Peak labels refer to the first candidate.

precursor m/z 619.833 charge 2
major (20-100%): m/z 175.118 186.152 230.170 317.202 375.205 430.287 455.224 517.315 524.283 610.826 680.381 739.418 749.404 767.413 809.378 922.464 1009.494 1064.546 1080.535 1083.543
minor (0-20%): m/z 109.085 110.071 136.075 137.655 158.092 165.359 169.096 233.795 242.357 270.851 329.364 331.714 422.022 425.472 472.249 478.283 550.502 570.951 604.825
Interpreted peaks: 175.118 [y1 +R], 472.249 [y4 +PAE], 809.378 [y7 +SYS], 922.464 [y8 +L], 317.202 [b1 +[+229.1629]-S], 430.287 [b2 +L], 517.315 [b3 +S], 680.381 [b4 +Y], 767.413 [b5 +S], 1064.546 [b8 +PAE], 158.092 [y1-NH3], 455.224 [y4-NH3], 749.404 [b5-H2O], 739.418 [a5], 610.826 [precursor-H2O++], 169.096 [int. PA], 136.075 [imm(Y)], 230.170 [whole tag]
Leading candidate: [+229.1629]-SLSYSPAER
Confidence: secure, 99%
Calculated monoisotopic mass: 1237.6506 Da
Protein match: Serine/arginine repetitive matrix 2 (SRRM2, A0A8C0T621)
Taxon: Canis lupus
Measured neutral mass: 1237.651 Da

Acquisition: The sample under study is from Canis lupus familiaris. APEX2 biotin-phenol labelling, SP3 digestion with trypsin, TMT10plex labelling, high-pH fractionation into 6 fractions, nanoLC on Orbitrap Fusion Lumos, data-dependent acquisition. Experimental condition: strain: MDCK-II. Protein cleavage by trypsin. Data were collected on Orbitrap Fusion Lumos.